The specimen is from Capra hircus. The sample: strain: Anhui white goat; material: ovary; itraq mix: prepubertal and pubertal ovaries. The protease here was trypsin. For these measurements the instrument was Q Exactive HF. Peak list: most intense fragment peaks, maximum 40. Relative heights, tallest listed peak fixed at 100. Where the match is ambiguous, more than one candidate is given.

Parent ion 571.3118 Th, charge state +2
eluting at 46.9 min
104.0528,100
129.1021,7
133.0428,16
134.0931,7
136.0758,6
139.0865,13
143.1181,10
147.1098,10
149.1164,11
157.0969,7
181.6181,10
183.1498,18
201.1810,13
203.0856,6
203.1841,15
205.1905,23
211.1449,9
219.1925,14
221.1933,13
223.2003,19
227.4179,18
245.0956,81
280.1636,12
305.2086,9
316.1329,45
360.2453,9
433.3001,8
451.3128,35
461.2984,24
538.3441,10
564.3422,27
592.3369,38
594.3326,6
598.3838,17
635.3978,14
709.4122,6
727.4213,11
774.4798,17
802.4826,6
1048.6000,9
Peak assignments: {"451.3128": "y1+", "598.3838": "y2+", "727.4213": "y3+", "245.0956": "b2+", "316.1329": "b3+", "709.4122": "y3-H2O+", "203.0856": "internal-MA", "104.0528": "imm. M", "305.2086": "cleaved tag"}
Best match: [Acetyl]-AMAVEFK[iTRAQ8plex]
Confidence: high, 98%
Competing matches: n/a
Modified residues: acetylation on the N-terminus and an iTRAQ 8-plex tag on K7
Molecular formula: C45[13C]7H84N11[15N]O14S
Calculated mass: 1140.6156 Da
Error: -5.7 ppm
Intensity explained: 43%
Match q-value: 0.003
Taxon: Capra hircus
Order not fixed by the main ion series: A1-M2